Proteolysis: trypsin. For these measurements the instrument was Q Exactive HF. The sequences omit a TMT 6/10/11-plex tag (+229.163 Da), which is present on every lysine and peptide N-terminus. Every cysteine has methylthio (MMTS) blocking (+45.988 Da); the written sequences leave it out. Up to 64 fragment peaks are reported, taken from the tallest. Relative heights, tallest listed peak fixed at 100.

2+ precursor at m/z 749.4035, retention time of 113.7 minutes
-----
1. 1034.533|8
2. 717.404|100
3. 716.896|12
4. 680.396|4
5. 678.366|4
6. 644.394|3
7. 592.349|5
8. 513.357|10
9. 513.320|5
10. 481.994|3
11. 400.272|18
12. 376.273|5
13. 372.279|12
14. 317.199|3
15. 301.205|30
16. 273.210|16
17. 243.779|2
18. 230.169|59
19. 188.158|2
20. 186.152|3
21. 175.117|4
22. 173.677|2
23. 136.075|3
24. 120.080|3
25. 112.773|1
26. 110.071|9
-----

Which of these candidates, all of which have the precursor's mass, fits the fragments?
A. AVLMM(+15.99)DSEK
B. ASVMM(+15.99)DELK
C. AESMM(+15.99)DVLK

It is A, AVLMM(+15.99)DSEK. Matches among the b and y ions: 6 for A, 2 for B and 2 for C.

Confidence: 0.95
Peak annotations:
y1	376.273
y3	592.349
b1	301.205
b2	400.272
b3	513.357
b4	644.394
y7-CH4SO	1034.533
a1	273.210
a2	372.279
parent-CH4SO^2	717.404
tag ion	230.169